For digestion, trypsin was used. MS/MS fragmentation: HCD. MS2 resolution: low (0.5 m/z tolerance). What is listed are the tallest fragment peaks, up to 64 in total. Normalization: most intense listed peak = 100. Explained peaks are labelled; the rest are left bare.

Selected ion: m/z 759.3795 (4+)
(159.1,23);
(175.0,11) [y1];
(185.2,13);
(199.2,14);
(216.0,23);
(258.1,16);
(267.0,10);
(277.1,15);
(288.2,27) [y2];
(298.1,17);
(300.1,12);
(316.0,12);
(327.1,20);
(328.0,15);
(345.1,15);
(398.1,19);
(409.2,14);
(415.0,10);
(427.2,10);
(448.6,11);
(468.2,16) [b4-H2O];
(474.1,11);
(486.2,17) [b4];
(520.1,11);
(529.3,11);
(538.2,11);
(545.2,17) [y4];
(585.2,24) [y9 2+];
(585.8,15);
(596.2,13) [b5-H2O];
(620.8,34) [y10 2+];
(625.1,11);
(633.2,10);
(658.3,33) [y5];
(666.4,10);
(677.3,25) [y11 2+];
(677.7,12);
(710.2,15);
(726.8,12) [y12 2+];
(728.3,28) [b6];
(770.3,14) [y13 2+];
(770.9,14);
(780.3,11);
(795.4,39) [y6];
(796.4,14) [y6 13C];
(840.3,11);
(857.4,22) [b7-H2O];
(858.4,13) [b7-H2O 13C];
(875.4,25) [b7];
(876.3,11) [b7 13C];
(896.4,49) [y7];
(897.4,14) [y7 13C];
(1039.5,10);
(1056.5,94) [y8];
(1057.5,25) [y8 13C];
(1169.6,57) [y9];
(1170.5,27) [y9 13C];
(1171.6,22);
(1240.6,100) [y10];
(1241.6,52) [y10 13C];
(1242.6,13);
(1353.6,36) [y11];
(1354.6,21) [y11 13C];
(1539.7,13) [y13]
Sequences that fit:
  ELKDQNFFESQESVIALC(cam)THLQELR (prob. 99%)
Theoretical neutral mass: 3033.4866 Da; Error: +0.8 ppm; Intensity explained: 65%; Bond coverage: 15 of 24; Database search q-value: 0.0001